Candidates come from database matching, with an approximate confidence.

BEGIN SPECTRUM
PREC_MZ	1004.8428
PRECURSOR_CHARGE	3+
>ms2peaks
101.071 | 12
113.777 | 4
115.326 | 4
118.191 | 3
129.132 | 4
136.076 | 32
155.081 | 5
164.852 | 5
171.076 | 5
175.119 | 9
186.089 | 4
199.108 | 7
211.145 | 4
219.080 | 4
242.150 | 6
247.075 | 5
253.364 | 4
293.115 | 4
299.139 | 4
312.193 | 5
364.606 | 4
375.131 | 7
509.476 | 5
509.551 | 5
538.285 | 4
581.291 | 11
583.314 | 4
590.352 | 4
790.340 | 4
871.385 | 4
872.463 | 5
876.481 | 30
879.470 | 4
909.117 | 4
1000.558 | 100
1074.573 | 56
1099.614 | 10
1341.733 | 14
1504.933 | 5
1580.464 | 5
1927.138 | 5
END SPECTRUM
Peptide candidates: {"DMQWGQALQLLDASNGPLPTPVVFTEGK": 0.60}
Ions assigned: 101.071 -> imm Q; 219.080 -> a2; 247.075 -> b2; 312.193 -> int LPT; 375.131 -> b3; 581.291 -> y5; 876.481 -> y8; 1074.573 -> y10; 1341.733 -> y13

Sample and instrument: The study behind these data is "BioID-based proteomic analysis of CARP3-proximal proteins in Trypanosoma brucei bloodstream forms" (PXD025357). Biological source: Trypanosoma brucei. The sample: material: cells; time: bloodstream form. Proteolysis: trypsin. Instrument of acquisition: Q Exactive. Multiply charged fragments may be listed at their singly charged m/z, since the data were charge-deconvoluted.